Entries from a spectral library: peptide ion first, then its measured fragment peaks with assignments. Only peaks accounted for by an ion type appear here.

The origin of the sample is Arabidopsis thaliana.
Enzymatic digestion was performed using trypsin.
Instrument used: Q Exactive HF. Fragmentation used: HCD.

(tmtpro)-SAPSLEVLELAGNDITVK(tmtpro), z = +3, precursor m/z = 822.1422
<pre>
102.055[17.6%] <Imm-E>
185.092[4.7%] <internal PS>
185.165[4.7%] <internal VL-CO>
197.128[4.8%] <internal IT-H2O>
201.123[7.4%] <internal SL>
213.160[7.7%] <internal VL>
215.139[7.2%] <internal IT>
229.118[5.5%] <internal EV>
243.134[26.0%] <internal LE>
287.098[5.6%] <internal GND>
305.214[19.7%] <cleaved tag>
342.202[6.1%] <internal LEV>
358.135[4.7%] <internal AGND>
392.246[7.5%] <b1+>
427.218[6.0%] <internal PSLE>
451.319[100.0%] <y1+>
463.283[27.9%] <b2+>
550.388[25.4%] <y2+>
629.355[13.6%] <b4-H2O+>
647.367[26.4%] <b4+>
651.435[42.1%] <y3+>
742.442[4.3%] <b5-H2O+>
760.451[24.3%] <b5+>
764.518[13.5%] <y4+>
879.546[6.2%] <y5+>
889.493[80.6%] <b6+>
988.561[36.8%] <b7+>
1050.610[12.1%] <y7+>
1101.645[6.5%] <b8+>
1121.648[5.7%] <y8+>
1230.688[10.3%] <b9+>
</pre>
Confidence in the match: 0.99